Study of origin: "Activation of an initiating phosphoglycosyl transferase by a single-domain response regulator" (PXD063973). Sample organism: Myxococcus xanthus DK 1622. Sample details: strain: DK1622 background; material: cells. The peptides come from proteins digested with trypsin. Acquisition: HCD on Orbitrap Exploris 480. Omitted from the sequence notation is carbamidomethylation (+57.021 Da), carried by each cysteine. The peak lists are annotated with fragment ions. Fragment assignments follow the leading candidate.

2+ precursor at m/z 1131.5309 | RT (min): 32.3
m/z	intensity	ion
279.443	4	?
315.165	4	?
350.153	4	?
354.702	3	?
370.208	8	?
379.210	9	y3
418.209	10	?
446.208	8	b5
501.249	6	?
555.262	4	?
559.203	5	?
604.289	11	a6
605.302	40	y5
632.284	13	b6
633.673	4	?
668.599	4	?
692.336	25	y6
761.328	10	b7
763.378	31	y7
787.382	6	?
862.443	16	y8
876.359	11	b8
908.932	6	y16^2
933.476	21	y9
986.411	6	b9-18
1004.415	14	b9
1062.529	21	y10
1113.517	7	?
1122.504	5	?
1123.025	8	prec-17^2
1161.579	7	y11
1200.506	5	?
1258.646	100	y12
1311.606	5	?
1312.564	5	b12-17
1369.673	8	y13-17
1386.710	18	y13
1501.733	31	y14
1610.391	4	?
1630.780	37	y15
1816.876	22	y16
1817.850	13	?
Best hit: GMSGLWEDQPVEAVASPEGFR
Match confidence: firm
Modified residues: none | Theoretical neutral mass: 2261.0423 Da | Precursor mass error: +2.2 ppm | Matched intensity: 83% | Source protein: NAD-dependent protein deacylase (cobB, Q1D737) | Location: 31-51 | Species: Myxococcus xanthus | Measured neutral mass: 2261.047 Da